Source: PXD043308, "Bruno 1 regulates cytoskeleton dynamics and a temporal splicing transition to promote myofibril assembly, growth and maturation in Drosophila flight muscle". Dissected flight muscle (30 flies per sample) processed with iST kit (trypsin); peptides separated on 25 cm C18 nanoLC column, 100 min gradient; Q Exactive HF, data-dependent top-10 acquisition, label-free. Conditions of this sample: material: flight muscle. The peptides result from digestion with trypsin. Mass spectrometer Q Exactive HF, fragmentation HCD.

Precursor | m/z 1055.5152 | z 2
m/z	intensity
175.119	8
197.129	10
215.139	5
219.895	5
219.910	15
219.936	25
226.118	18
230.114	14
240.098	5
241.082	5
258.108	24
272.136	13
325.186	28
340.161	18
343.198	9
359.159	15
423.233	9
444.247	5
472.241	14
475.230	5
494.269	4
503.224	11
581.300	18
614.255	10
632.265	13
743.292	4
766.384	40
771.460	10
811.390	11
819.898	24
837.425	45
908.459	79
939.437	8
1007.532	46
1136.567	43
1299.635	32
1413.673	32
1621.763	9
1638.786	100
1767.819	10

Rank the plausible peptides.
ITQEPQNYEVAAGQSATFR
Match confidence: confident, 99%

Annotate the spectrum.
* 1638.786 = y_15+
* 908.459 = y_9+
* 1007.532 = y_10+
* 837.425 = y_8+
* 1136.567 = y_11+
* 766.384 = y_7+
* 1413.673 = y_13+
* 1299.635 = y_12+
* 325.186 = b_3-H2O+
* 258.108 = int QE
* 819.898 = y_15++
* 340.161 = int PQN
* 581.300 = y_5+
* 226.118 = int PQ
* 359.159 = int TQE
* 472.241 = b_4+
* 230.114 = int TQ
* 632.265 = int PQNYE
* 811.390 = b_7+
* 503.224 = int PQNY
* 197.129 = b_2-H2O+
* 1767.819 = y_16+
* 1621.763 = y_15-NH3+
* 423.233 = y_3+
* 343.198 = b_3+
* 175.119 = y_1+
* 939.437 = y_17-H2O++
* 215.139 = b_2+
* 240.098 = int QE-H2O
* 444.247 = a_4+
* 494.269 = y_4+